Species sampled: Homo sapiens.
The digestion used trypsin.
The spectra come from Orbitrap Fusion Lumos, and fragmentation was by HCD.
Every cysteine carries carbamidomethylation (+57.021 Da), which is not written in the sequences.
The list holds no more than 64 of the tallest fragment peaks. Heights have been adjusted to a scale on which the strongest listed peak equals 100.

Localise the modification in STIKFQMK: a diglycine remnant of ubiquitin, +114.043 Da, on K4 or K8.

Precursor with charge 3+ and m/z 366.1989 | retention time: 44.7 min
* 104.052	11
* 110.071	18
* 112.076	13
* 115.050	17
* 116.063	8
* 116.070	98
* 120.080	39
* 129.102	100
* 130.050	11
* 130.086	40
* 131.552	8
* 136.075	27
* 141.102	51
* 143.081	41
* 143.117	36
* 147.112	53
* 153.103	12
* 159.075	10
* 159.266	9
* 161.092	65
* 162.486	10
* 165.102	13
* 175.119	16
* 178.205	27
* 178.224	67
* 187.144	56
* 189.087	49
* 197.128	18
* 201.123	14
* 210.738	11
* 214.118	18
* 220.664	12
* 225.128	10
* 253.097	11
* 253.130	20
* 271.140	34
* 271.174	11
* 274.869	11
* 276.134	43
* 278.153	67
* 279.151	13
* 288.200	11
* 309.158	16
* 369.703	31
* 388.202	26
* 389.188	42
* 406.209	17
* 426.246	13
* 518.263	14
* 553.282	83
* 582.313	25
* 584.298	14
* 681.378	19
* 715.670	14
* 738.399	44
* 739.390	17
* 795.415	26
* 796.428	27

The modified site is K4, giving STIK[GG]FQMK. ion(s): y(1) at 147.112, y(2) at 278.153 and y(4) at 553.282 | fits: K4 | does not fit: K8.

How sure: confident
Assignments: 104.052 immonium M | 120.080 immonium F | 129.102 y(1)-H2O | 130.086 y(1)-NH3 | 147.112 y(1) | 161.092 a(2) | 189.087 b(2) | 278.153 y(2) | 388.202 y(3)-H2O | 389.188 y(3)-NH3 | 406.209 y(3) | 553.282 y(4) | 795.415 y(5)